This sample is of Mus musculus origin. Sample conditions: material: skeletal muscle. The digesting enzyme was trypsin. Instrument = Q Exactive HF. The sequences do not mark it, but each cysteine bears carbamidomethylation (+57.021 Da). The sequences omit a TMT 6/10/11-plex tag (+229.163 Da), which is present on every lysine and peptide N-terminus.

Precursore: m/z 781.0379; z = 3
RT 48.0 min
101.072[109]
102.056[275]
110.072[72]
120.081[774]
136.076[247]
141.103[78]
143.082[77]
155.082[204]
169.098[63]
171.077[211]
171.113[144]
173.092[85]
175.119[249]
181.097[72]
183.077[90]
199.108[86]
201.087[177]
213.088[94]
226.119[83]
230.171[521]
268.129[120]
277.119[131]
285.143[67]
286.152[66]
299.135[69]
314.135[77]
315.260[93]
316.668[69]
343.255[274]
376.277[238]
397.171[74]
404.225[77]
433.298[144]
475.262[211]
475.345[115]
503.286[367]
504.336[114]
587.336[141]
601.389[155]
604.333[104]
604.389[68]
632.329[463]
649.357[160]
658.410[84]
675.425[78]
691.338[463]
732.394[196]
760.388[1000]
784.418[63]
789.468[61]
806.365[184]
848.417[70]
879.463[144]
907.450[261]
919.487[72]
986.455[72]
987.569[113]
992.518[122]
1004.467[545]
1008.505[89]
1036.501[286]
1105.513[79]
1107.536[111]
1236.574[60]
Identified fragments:
ion	m/z
immonium Q	101.07
immonium E	102.06
immonium F	120.08
internal AT-H2O	155.08
internal TP-CO	171.11
internal AT	173.09
y1	175.12
internal TP-H2O	181.10
internal EA-H2O	183.08
internal TP	199.11
internal EA	201.09
cleaved tag	230.17
internal FE	277.12
y2-NH3	286.15
internal PTD	314.14
a1	315.26
b1	343.26
y3	404.23
y4	475.26
b2	503.29
a3	604.33
b3	632.33
y6	691.34
a4	732.39
b4	760.39
y7	806.37
a5	879.46
b5	907.45
y9-H2O	986.46
y9	1004.47
a6	1008.51
b6	1036.50
y10	1105.51
b7	1107.54
b8	1236.57
Suggested sequence: ICEQFEAETPTDSEATQR
ID confidence: 0.99
Could also be: nothing close
Modifications: only the fixed ones
Molecular formula: C94[13C]4H154N25[15N]O38S
Theoretical neutral mass: 2340.0743 Da
Explained intensity: 72%
Cleavages seen: 14 of 17
Protein match: Peroxisomal biogenesis factor 19 (Pex19, Q8VCI5)
Location: 228-245
Taxon: Mus musculus
Order not shown by the fragments: P10-T11, S13-E14, T16-Q17